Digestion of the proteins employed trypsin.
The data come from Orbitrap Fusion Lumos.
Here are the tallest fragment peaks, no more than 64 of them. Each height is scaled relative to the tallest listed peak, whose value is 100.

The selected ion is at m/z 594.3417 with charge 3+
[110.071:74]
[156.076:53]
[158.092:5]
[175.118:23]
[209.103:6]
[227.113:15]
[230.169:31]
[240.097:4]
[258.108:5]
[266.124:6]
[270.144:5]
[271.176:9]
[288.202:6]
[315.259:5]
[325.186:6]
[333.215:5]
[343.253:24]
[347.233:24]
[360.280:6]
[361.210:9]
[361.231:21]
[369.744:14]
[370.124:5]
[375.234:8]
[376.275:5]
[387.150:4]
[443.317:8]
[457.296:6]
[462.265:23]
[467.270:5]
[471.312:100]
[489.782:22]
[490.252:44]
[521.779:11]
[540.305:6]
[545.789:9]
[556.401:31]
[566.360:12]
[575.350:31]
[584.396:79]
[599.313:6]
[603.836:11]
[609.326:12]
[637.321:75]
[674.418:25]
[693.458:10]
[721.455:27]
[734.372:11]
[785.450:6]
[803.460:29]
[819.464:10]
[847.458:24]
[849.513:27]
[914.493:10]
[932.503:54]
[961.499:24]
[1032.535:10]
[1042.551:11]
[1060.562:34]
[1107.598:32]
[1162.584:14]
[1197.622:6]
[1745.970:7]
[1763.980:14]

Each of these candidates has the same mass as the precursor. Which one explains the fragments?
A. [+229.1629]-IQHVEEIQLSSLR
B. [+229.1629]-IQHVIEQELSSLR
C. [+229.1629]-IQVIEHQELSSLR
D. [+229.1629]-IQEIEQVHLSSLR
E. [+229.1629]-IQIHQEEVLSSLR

Result: E, [+229.1629]-IQIHQEEVLSSLR.

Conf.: firm, 99%
Annotation: 110.071 -> Imm-H, 158.092 -> y1-NH3, 175.118 -> y1, 230.169 -> tag ion, 240.097 -> int(QE-H2O), 258.108 -> int(QE), 266.124 -> int(HQ), 271.176 -> y2-NH3, 288.202 -> y2, 315.259 -> a1, 343.253 -> b1, 361.231 -> b4(2+), 375.234 -> y3, 387.150 -> int(QEE), 443.317 -> a2, 462.265 -> y4, 471.312 -> b2, 489.782 -> b6(2+), 521.779 -> y9-H2O(2+), 545.789 -> b7-NH3(2+), 556.401 -> a3, 575.350 -> y5, 584.396 -> b3, 599.313 -> y10(2+), 603.836 -> b8(2+), 674.418 -> y6, 693.458 -> a4, 721.455 -> b4, 785.450 -> y7-H2O, 803.460 -> y7, 849.513 -> b5, 914.493 -> y8-H2O, 932.503 -> y8, 1042.551 -> y9-H2O, 1060.562 -> y9, 1107.598 -> b7, 1197.622 -> y10